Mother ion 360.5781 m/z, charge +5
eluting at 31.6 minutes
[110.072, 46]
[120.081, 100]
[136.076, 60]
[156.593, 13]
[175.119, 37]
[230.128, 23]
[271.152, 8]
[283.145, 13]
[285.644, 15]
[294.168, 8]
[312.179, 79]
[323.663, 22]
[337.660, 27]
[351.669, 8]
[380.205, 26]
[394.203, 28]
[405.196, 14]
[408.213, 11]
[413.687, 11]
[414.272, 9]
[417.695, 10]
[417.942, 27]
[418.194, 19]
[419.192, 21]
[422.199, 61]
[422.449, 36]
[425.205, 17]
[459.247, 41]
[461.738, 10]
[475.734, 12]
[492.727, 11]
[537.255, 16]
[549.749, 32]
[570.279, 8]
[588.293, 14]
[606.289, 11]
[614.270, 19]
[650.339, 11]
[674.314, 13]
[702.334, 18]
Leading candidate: INRHEHYFNQ[+0.9840]FHR
Confidence: 95%
Formula: C81H111N27O21 | Calculated mass: 1797.8448 Da | Explained intensity: 59% | Bonds covered: 8 of 12 | From protein: Calreticulin-3 (CALR3, Q96L12) | Protein positions: 368-380 | Species: Homo sapiens | Neutral mass: 1797.854 Da | Order not shown by the fragments: I1-E5
Assigned peaks:
* 110.072 = immonium H
* 120.081 = immonium F
* 136.076 = immonium Y
* 156.593 = y2++
* 175.119 = y1
* 230.128 = y3++
* 271.152 = internal-NR
* 294.168 = y2-H2O
* 312.179 = y2
* 351.669 = y5++
* 394.203 = b6++
* 408.213 = internal-NRH
* 425.205 = y6++
* 459.247 = y3
* 475.734 = b7++
* 537.255 = internal-NRHE
* 570.279 = y4-H2O
* 588.293 = y4
* 606.289 = b9++
* 650.339 = b5
* 702.334 = y5

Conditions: The sample derives from Homo sapiens. Digest: trypsin. Fragmentation method: HCD.